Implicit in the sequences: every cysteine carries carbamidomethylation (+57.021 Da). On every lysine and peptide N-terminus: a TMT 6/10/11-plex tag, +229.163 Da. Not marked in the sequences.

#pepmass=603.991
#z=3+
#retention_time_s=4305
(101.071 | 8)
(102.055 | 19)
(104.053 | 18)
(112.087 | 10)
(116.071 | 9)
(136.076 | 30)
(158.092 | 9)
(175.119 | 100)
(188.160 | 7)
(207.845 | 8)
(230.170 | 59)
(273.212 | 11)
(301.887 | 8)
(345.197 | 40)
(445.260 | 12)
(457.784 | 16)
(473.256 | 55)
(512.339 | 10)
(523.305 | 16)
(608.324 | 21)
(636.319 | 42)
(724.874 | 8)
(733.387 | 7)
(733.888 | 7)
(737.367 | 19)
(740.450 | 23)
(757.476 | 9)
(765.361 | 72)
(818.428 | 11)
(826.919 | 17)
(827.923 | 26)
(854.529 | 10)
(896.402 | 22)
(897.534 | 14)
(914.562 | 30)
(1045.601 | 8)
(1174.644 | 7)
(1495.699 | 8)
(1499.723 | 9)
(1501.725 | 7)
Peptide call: DQYEMPGKLDR
Estimated confidence: 0.99
Chemical formula: C73[13C]8H130N18[15N]2O24S
Cleavages seen: 6 of 10
Protein's organism: Mus musculus
Order taken from the database: P6-D10
Peak labels: y1 at 175.119 | b4 at 765.361 | intact tag at 230.170 | b2 at 473.256 | b3 at 636.319 | b1 at 345.197 | imm Y at 136.076 | y6 at 914.562 | internal-PGKLD at 740.450 | b5 at 896.402 | a3 at 608.324 | a4 at 737.367 | imm E at 102.055 | imm M at 104.053 | y6 2+ at 457.784 | y7 2+ at 523.305 | y6-NH3 at 897.534 | a2 at 445.260 | b10 2+ at 818.428 | imm R-NH3 at 112.087 | internal-PGK at 512.339 | y1-NH3 at 158.092 | imm Q at 101.071 | y7 at 1045.601 | y10-NH3 2+ at 724.874 | y8 at 1174.644 | y10 2+ isotope at 733.888 | y10 2+ at 733.387

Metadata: The origin of the sample is Mus musculus. Sample details: material: heart; mixed conditions: sexes and strains or genotypes in one TMT set; fraction: 3. Protein cleavage by trypsin. Instrument used: Q Exactive HF. Fragmentation used: HCD.